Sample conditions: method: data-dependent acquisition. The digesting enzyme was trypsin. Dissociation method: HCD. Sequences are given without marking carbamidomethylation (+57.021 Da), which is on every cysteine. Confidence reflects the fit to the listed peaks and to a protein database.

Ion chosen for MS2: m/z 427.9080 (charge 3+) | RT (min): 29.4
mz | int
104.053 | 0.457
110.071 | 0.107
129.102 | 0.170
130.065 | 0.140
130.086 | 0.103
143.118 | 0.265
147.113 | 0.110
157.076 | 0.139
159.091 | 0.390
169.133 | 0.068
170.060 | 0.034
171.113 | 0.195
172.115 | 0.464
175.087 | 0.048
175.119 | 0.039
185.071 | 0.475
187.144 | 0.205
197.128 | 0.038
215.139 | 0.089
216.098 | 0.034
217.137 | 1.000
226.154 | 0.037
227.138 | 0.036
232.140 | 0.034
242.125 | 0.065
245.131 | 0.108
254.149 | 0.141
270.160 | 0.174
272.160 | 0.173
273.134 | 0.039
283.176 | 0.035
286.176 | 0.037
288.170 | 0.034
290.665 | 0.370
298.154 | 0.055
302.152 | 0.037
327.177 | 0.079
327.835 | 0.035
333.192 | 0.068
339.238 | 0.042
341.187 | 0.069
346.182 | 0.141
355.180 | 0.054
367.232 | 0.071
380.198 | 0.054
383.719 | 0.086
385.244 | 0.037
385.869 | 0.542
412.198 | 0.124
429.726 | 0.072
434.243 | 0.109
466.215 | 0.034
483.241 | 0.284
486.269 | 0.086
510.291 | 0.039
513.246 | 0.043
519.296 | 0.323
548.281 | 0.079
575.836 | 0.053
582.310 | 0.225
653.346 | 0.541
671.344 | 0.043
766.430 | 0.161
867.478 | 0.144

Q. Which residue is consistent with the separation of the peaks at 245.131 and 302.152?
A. That is a gap of 57.021, so it matches glycine (G) (residue mass 57.021).

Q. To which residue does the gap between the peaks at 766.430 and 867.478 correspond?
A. Difference 101.048, in line with threonine (T) (residue mass 101.048).

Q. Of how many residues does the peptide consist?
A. It contains 12 residues.

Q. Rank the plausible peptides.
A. MIGLTIAVHNGR
ID confidence: near certain, 99%

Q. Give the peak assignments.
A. 175.119 is y1; 232.140 is y2; 346.182 is y3; 483.241 is y4; 242.125 is y4++; 582.310 is y5; 653.346 is y6; 327.177 is y6++; 766.430 is y7; 383.719 is y7++; 867.478 is y8; 434.243 is y8++; 519.296 is y10++; 575.836 is y11++; 245.131 is b2; 302.152 is b3; 466.215 is y4-NH3; 510.291 is y10-H2O++; 217.137 is a2; 143.118 is internal IG-CO; 171.113 is internal IG; 187.144 is internal LT-CO; 197.128 is internal LT-H2O; 215.139 is internal LT; 254.149 is internal GLT-H2O; 272.160 is internal GLT; 286.176 is internal TIA; 385.244 is internal IGLT; 104.053 is immonium M; 110.071 is immonium H

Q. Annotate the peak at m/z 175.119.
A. m/z 175.119 is y1: the last residue (R), charge 1+.

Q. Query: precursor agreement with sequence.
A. The error is -0.1 ppm relative to the theoretical m/z of 427.9081.

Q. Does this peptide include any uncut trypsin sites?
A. Zero missed sites.